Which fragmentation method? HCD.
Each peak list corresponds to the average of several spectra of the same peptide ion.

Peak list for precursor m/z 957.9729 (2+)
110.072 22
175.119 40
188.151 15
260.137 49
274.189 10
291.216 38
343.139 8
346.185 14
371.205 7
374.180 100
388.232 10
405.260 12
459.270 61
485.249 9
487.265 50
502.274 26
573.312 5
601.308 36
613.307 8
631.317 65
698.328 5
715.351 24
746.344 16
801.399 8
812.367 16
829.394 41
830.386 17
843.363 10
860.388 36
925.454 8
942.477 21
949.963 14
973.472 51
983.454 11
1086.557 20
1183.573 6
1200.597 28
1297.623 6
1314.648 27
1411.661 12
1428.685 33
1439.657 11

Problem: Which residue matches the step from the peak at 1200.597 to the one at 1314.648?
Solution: The gap comes to 114.051. The residue that fits is asparagine (N), residue mass 114.043.

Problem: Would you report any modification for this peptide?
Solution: Yes, modified as follows: an iTRAQ 4-plex tag on the N-terminus.

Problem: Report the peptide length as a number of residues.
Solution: 15 residues in total.

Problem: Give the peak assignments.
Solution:
- y1 +R, 175.119
- y2 +V, 274.189
- y3 +N, 388.232
- y4 +N, 502.274
- y5 +E, 631.317
- y6 +D, 746.344
- y7 +N, 860.388
- y8 +I, 973.472
- y9 +I, 1086.557
- y10 +N, 1200.597
- y11 +N, 1314.648
- y12 +N, 1428.685
- b1 +(itraq4)-D, 260.137
- b2 +N, 374.180
- b3 +I, 487.265
- b4 +N, 601.308
- b5 +N, 715.351
- b6 +N, 829.394
- b7 +I, 942.477
- y3-17, 371.205
- y4-17, 485.249
- y5-18, 613.307
- y7-17, 843.363
- y10-17, 1183.573
- y11-17, 1297.623
- y12-17, 1411.661
- b5-17, 698.328
- b6-17, 812.367
- b7-17, 925.454
- a2, 346.185
- a3, 459.270
- a4, 573.312
- a6, 801.399
- internal NNN, 343.139
- b6 iso1, 830.386

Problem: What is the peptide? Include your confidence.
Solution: (itraq4)-DNINNNIINDENNVR (very strong)

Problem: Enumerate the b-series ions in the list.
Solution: b1, b2, b3, b4, b5, b6 and b7.